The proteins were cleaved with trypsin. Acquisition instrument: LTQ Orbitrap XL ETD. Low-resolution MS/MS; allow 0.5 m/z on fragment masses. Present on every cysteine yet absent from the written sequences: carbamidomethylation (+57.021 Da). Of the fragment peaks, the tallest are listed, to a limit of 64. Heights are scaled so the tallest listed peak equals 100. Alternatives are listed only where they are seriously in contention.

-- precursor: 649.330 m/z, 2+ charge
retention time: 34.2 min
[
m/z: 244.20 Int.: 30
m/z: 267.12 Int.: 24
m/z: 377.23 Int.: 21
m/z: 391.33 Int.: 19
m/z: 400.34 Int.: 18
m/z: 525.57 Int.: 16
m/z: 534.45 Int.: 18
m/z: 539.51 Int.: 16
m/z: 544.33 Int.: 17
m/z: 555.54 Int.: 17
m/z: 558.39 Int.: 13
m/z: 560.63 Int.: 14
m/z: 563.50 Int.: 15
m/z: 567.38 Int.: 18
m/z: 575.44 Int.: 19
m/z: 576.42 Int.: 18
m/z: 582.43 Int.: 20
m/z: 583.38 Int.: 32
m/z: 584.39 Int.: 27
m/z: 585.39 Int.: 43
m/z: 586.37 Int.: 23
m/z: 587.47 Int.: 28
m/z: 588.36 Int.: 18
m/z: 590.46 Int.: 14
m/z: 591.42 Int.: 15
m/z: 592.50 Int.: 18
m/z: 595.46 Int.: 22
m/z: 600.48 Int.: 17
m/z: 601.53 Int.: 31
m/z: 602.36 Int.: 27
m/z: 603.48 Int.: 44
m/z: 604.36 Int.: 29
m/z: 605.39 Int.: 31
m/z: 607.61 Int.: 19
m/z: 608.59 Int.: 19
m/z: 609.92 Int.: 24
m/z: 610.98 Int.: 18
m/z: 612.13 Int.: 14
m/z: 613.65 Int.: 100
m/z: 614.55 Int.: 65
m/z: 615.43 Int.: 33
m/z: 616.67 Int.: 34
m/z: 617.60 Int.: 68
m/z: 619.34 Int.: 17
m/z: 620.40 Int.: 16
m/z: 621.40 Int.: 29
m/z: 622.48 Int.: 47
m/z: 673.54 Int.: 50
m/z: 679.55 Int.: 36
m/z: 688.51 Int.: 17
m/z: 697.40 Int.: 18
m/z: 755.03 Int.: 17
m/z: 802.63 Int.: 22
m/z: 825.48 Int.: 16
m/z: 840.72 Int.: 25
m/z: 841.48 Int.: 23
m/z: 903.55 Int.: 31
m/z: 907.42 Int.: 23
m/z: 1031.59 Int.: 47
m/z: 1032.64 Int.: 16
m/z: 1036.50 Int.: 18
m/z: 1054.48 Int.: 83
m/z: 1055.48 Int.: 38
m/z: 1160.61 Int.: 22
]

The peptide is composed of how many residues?
11 amino acid residues.

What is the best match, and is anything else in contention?
  HEQTNSPLFPK | almost certain

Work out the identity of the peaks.
mz,ion
1054.48,b9
1031.59,y9
1055.48,b9 iso1
903.55,y8
601.53,y5
244.20,y2
267.12,b2
907.42,b8
1160.61,y10
377.23,b3-H2O
391.33,y3
697.40,b6
1036.50,b9-H2O
688.51,y6
1032.64,y9 iso1

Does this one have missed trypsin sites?
Zero.